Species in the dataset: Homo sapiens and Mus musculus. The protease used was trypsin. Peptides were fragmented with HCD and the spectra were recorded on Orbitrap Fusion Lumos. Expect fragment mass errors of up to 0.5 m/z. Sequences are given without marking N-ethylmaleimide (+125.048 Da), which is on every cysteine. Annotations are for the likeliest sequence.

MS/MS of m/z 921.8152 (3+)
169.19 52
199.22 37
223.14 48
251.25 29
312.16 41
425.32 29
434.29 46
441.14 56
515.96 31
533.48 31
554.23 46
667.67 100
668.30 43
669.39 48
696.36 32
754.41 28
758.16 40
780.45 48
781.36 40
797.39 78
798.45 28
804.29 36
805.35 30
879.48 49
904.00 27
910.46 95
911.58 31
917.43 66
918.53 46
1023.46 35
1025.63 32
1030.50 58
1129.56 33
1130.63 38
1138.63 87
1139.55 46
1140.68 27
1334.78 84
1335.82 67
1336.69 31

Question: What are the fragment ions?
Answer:
y3 434.29
y4 533.48
y5 696.36
y6 797.39
y7 910.46
y8 1023.46
y9 1138.63
y11 1334.78
y11^2 667.67
b2 251.25
b6 804.29
b7 917.43
b8 1030.50
b9 1129.56
b18-H2O^2 1025.63
a2 223.14
y6 iso1 798.45
y7 iso1 911.58
b7 iso1 918.53
y9 iso1 1139.55
y11 iso1 1335.82

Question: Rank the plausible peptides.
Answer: YSPDCIIIVVSNPVDILTYVTWK
Assignment confidence: very high, 99%
Close rivals: none in contention

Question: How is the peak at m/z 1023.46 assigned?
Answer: The signal at m/z 1023.46 is annotated y8: the last 8 residues (ILTYVTWK), charge 1+.

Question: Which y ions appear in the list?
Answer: y3, y4, y5, y6, y7, y8, y9 and y11.

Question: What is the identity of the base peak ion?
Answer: m/z 667.67 is assigned as y11^2, that is, the last 11 residues (PVDILTYVTWK), charge 2+.